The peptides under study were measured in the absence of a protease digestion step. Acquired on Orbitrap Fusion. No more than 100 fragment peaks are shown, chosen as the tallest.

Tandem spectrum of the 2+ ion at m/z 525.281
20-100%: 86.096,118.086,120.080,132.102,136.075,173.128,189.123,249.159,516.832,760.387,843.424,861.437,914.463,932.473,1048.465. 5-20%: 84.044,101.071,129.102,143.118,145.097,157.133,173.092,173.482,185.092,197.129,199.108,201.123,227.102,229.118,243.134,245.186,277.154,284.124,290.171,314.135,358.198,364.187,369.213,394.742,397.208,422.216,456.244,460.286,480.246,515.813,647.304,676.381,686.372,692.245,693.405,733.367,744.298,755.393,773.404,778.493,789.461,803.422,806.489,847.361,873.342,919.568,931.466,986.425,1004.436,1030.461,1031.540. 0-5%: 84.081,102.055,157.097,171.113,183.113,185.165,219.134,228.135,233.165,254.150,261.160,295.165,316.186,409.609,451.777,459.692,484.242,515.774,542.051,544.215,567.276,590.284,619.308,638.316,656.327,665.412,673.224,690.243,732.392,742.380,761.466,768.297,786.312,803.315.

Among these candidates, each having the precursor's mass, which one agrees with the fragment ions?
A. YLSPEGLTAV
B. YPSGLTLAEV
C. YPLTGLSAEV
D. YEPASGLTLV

YLSPEGLTAV, listed as A. The number of matched b and y ions is 12 for A, 5 for B, 4 for C and 2 for D.

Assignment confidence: very high, 99%
Peak assignments: y1 at 118.086 | y2 at 189.123 | y3 at 290.171 | y7 at 686.372 | y8 at 773.404 | b2 at 277.154 | b3 at 364.187 | b5 at 590.284 | b6 at 647.304 | b7 at 760.387 | b8 at 861.437 | b9 at 932.473 | y2-H2O at 171.113 | y8-H2O at 755.393 | b7-H2O at 742.380 | b8-H2O at 843.424 | b9-H2O at 914.463 | a2 at 249.159 | a6 at 619.308 | a7 at 732.392 | internal TA-CO at 145.097 | internal SP-CO at 157.097 | internal TA at 173.092 | internal LS-CO at 173.128 | internal LS-H2O at 183.113 | internal SP at 185.092 | internal PE-CO at 199.108 | internal LS at 201.123 | internal PE at 227.102 | internal PEG at 284.124 | internal SPE at 314.135 | internal PEGL at 397.208 | imm E-H2O at 84.044 | imm L/I at 86.096 | imm E at 102.055 | imm Y at 136.075